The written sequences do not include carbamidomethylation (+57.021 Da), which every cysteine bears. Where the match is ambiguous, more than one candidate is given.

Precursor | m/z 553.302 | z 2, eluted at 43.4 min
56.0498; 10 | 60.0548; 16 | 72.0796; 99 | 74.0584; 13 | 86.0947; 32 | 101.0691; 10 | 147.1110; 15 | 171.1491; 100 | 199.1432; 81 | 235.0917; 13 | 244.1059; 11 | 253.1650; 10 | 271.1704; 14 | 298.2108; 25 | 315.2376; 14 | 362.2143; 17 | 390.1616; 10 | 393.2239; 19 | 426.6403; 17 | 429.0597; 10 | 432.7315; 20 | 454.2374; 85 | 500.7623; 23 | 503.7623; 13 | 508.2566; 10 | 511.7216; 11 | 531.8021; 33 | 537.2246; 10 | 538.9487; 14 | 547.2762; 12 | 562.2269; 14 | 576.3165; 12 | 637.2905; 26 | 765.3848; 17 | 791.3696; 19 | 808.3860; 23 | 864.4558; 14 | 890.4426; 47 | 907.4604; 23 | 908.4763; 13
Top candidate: VVVK(+43.01)EDAFR
Posterior probability: 85%
Alternative assignments: none of these (15%)
Matched intensity: 58%
Bond coverage: 6 of 8
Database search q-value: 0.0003
Protein: Nucleotide pyrophosphatase (HFX_0702, I3R2G5)
Organism: Haloferax mediterranei
Observed mass: 1104.589 Da
Order not fixed by the main ion series: A7-R9
Annotated peaks: immonium V 72.0796 | a2 171.1491 | b2 199.1432 | b3 298.2108 | y3 393.2239 | y7++ 454.2374 | y8++ 503.7623 | y4 508.2566 | y5 637.2905 | y6-NH3 791.3696 | y6 808.3860 | y7-NH3 890.4426 | y7 907.4604

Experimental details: Organism of origin: Haloferax mediterranei ATCC 33500. The study characterises the membrane proteome of the haloarchaeon Haloferax mediterranei grown anaerobically with nitrate (denitrifying conditions). Membranes were solubilised with Triton X-100 into micelles, which were enriched for denitrification enzymes by two anion-exchange chromatography steps, and the crude extract and eluates were analysed by LC-MS/MS. Sample conditions: strain: R-4 (ATCC 33500); material: membrane fraction (detergent micelles); genotype: wild type; treatment: anaerobic with 50 mM nitrate (denitrifying); time: 6 days anaerobic incubation; medium: 20% salt water with 0.5% yeast extract; extract: Triton X-100 solubilised membrane proteins; method: reversed-phase peptide LC, positive ESI QTOF, Auto MS/MS. Digestion protease: trypsin. MS/MS fragmentation: CID.